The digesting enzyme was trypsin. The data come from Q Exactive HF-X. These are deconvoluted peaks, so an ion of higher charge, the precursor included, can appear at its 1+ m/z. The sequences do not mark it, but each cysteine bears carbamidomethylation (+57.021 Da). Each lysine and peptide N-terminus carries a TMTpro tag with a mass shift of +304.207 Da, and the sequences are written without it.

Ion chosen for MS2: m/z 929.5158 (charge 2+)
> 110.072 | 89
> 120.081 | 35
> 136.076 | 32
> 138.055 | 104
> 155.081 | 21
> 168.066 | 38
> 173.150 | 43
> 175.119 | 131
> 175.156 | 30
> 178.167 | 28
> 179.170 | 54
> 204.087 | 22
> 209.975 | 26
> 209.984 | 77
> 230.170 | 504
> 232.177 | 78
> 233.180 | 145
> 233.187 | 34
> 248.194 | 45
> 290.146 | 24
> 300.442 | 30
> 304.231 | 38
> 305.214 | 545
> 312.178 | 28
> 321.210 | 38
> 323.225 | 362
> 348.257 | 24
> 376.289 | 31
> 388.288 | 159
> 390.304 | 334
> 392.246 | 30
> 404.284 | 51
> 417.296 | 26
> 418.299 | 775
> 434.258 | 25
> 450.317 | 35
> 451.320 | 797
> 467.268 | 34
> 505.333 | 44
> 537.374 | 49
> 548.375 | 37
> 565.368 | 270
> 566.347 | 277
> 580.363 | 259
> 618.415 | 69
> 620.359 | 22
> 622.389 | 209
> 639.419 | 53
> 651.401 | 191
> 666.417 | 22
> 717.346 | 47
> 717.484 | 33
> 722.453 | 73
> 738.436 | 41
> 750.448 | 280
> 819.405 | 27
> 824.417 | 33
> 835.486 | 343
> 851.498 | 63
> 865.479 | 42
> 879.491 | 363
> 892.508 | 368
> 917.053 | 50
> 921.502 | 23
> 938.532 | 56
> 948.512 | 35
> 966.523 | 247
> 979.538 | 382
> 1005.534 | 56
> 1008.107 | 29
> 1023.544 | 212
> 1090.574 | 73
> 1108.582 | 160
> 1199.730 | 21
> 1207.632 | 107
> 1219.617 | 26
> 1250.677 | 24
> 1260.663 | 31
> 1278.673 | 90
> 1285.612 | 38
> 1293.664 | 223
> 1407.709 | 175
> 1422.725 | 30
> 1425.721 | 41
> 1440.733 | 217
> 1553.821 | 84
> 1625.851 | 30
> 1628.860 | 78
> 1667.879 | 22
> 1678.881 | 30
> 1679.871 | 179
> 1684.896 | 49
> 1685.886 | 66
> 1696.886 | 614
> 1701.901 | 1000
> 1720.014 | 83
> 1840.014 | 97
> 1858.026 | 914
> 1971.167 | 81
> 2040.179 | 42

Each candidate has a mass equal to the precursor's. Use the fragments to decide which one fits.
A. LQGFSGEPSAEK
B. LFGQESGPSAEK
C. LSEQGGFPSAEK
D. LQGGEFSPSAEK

Answer: B

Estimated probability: 99%
Ions assigned:
120.08 imm F
155.08 GP internal
305.21 whole tag
390.30 a1
418.30 b1
451.32 y1
537.37 a2
565.37 b2
580.36 y2
622.39 b3
651.40 y3
722.45 a4
738.44 y4
750.45 b4
835.49 y5
851.50 a5
879.49 b5
892.51 y6
938.53 a6
948.51 b6-H2O
966.52 b6
979.54 y7
1005.53 b7-H2O
1023.54 b7
1090.57 y8-H2O
1108.58 y8
1207.63 b9
1219.62 y9-NH3
1250.68 a10
1260.66 b10-H2O
1278.67 b10
1293.66 y10
1407.71 b11
1422.73 y11-H2O
1440.73 y11
1858.03 precursor